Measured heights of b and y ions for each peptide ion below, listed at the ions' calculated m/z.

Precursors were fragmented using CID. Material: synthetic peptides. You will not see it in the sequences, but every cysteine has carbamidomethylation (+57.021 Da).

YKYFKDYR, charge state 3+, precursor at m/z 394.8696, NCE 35
146.586	2	b2²⁺
175.119	24	y1
227.108	5	y3²⁺
291.156	4	y4²⁺
292.166	14	b2
301.652	2	b4²⁺
338.182	100	y2
364.690	10	y5²⁺
365.700	16	b5²⁺
423.213	45	b6²⁺
446.222	77	y6²⁺
453.209	38	y3
455.229	4	b3
504.745	4	b7²⁺
510.269	57	y7²⁺
581.304	10	y4
602.297	6	b4
728.373	3	y5
730.392	1	b5
891.436	2	y6

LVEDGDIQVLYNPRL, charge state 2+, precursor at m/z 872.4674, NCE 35
288.203	2	y2
342.202	1	b3
385.256	56	y3
457.229	4	b4
499.299	100	y4
514.251	2	b5
629.278	12	b6
644.356	3	y11²⁺
662.362	86	y5
742.362	20	b7
766.391	17	y13²⁺
775.446	93	y6
806.920	15	b14²⁺
815.925	1	y14²⁺
969.489	56	b9
1002.573	51	y8
1082.573	45	b10
1115.657	16	y9
1230.684	5	y10
1245.636	61	b11
1287.706	8	y11
1359.679	52	b12
1402.733	8	y12
1531.775	4	y13

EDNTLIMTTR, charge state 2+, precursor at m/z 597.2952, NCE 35
245.077	1	b2
276.167	7	y2
359.120	2	b3
377.214	31	y3
460.167	6	b4
475.260	2	y8²⁺
508.255	100	y4
532.774	2	y9²⁺
573.251	21	b5
621.339	97	y5
686.336	14	b6
734.423	25	y6
817.376	5	b7
835.471	6	y7
918.424	2	b8
949.514	6	y8